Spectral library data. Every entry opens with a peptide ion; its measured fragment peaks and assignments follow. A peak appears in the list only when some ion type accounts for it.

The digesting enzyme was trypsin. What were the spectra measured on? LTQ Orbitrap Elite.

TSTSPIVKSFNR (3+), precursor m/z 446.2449
480.785 / 100 <y_8(2+)>
161.092 / 75 <a_2>
651.358 / 48 <y_5>
750.427 / 45 <y_6>
189.087 / 42 <b_2>
618.342 / 40 <y_11(2+)>
574.826 / 36 <y_10(2+)>
960.564 / 28 <y_8>
183.149 / 20 <internal-PI-28>
211.144 / 18 <internal-PI>
171.077 / 14 <b_2-18>
863.511 / 14 <y_7>
436.231 / 7 <y_3>
175.119 / 6 <y_1>
326.182 / 6 <y_5(2+)>
609.331 / 5 <y_11-18(2+)>
515.297 / 5 <y_9-18(2+)>
432.260 / 5 <y_7(2+)>
375.717 / 4 <y_6(2+)>
565.815 / 4 <y_10-18(2+)>
1047.597 / 4 <y_9>
272.123 / 4 <b_3-18>
Confidence: firm, 99%

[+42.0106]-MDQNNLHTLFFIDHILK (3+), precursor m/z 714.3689
984.521 / 100 <y_16(2+)>
146.063 / 55 <a_1>
862.979 / 44 <y_14(2+)>
174.058 / 44 <b_1>
975.511 / 42 <y_16-18(2+)>
918.496 / 39 <y_15-17(2+)>
1032.587 / 32 <y_8>
885.521 / 31 <y_7>
104.052 / 25 <imm M>
120.080 / 24 <imm F>
738.451 / 23 <y_6>
510.338 / 21 <y_4>
1246.718 / 21 <y_10>
244.092 / 20 <internal-DQ>
625.369 / 20 <y_5>
692.394 / 17 <y_11(2+)>
927.008 / 16 <y_15(2+)>
1383.781 / 15 <y_11>
1145.670 / 14 <y_9>
289.085 / 12 <b_2>
110.071 / 12 <imm H>
260.194 / 10 <y_2>
805.958 / 9 <y_13(2+)>
443.262 / 9 <y_7(2+)>
Confidence: firm, 99%

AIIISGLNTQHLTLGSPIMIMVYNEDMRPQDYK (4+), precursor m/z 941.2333
1117.876 / 100 <y_29(3+)>
1155.572 / 67 <y_30(3+)>
1193.266 / 44 <y_31(3+)>
1088.867 / 32 <y_28(3+)>
298.212 / 23 <b_3>
185.128 / 18 <b_2>
157.133 / 16 <a_2>
1144.036 / 12 <y_19(2+)>
310.175 / 11 <y_2>
1251.099 / 10 <y_21(2+)>
1072.006 / 7 <y_17(2+)>
1376.171 / 7 <y_23(2+)>
1032.165 / 7 <y_26(3+)>
199.180 / 7 <internal-II-28>
1458.630 / 6 <y_11>
1307.638 / 6 <y_22(2+)>
1069.859 / 5 <y_27(3+)>
1200.575 / 5 <y_20(2+)>
227.175 / 4 <internal-II>
966.935 / 4 <y_15(2+)>
411.294 / 4 <b_4>
844.873 / 4 <y_13(2+)>
937.455 / 4 <y_7>
1295.567 / 3 <y_10>
901.415 / 3 <y_14(2+)>
650.314 / 3 <y_5>
1688.740 / 3 <y_13>
1557.701 / 3 <y_12>
994.152 / 2 <y_25(3+)>
Confidence: firm, 99%

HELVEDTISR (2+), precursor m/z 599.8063
932.506 / 100 <y_8>
267.108 / 73 <b_2>
1061.548 / 60 <y_9>
110.071 / 39 <imm H>
819.422 / 36 <y_7>
720.353 / 24 <y_6>
239.113 / 23 <a_2>
380.193 / 19 <b_3>
591.307 / 16 <y_5>
476.283 / 16 <y_4>
362.182 / 14 <b_3-18>
590.802 / 13 <precursor-18(2+)>
249.097 / 11 <b_2-18>
479.261 / 9 <b_4>
723.330 / 6 <b_6>
1043.534 / 4 <y_9-18>
175.118 / 3 <y_1>
608.304 / 3 <b_5>
451.267 / 3 <a_4>
245.124 / 2 <y_2-17>
262.150 / 2 <y_2>
914.493 / 2 <y_8-18>
824.381 / 2 <b_7>
243.134 / 1 <internal-EL>
375.235 / 1 <y_3>
702.345 / 1 <y_6-18>
937.462 / 1 <b_8>
Confidence: firm, 99%

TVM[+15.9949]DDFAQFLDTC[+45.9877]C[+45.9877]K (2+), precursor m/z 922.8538
1120.428 / 100 <y_9>
173.128 / 94 <a_2>
1497.551 / 73 <y_12>
1049.391 / 62 <y_8>
378.095 / 60 <internal-M[+15.9949]DD>
661.181 / 58 <y_5>
1267.496 / 55 <y_10>
774.265 / 47 <y_6>
201.123 / 44 <b_2>
546.154 / 44 <y_4>
263.069 / 43 <internal-M[+15.9949]D>
1382.526 / 38 <y_11>
1644.583 / 36 <y_13>
1032.367 / 28 <y_8-17>
348.158 / 26 <b_3>
445.106 / 22 <y_3>
1580.585 / 22 <y_13-64>
578.211 / 20 <b_5>
296.110 / 17 <y_2>
525.165 / 15 <internal-M[+15.9949]DDF>
822.798 / 11 <y_13(2+)>
707.271 / 9 <b_6-18>
560.199 / 8 <b_5-18>
463.184 / 8 <b_4>
120.080 / 8 <imm F>
147.112 / 6 <y_1>
Confidence: firm, 99%